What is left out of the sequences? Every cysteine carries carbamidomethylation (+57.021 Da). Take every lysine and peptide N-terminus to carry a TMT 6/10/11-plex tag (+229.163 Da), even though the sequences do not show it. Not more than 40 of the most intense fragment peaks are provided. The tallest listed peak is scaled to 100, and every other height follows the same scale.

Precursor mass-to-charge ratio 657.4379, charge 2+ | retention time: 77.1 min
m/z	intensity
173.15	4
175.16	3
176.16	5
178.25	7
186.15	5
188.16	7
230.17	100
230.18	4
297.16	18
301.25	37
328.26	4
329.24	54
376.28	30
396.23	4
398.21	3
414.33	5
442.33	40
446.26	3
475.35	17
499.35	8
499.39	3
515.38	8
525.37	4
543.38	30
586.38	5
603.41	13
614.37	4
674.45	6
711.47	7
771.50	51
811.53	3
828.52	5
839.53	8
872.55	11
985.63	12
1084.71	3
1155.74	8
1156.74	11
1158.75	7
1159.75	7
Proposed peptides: {"VLTPAQVK": 0.99}
Formula: C55[13C]8H110N12[15N]2O15 | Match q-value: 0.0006 | Organism: Desulfitobacterium hafniense | Residues whose order the peaks leave open: none
Ions assigned: 230.17 [whole tag]; 297.16 [int. PAQ]; 301.25 [a(1)]; 329.24 [b(1)]; 376.28 [y(1)]; 396.23 [int. PAQV]; 398.21 [int. TPAQ]; 414.33 [a(2)]; 442.33 [b(2)]; 475.35 [y(2)]; 515.38 [a(3)]; 525.37 [b(3)-H2O]; 543.38 [b(3)]; 586.38 [y(3)-NH3]; 603.41 [y(3)]; 674.45 [y(4)]; 711.47 [b(5)]; 771.50 [y(5)]; 811.53 [a(6)]; 839.53 [b(6)]; 872.55 [y(6)]; 985.63 [y(7)]

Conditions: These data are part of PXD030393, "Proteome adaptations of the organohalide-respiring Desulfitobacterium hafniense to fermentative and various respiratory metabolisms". The sample was prepared from Desulfitobacterium hafniense DCB-2. Recorded for this sample: strain: DCB-2; material: cells; extract: OFF-Gel peptide fraction; fraction: 12. For digestion, trypsin was used. Acquisition details: instrument Orbitrap Fusion Lumos, fragmentation HCD.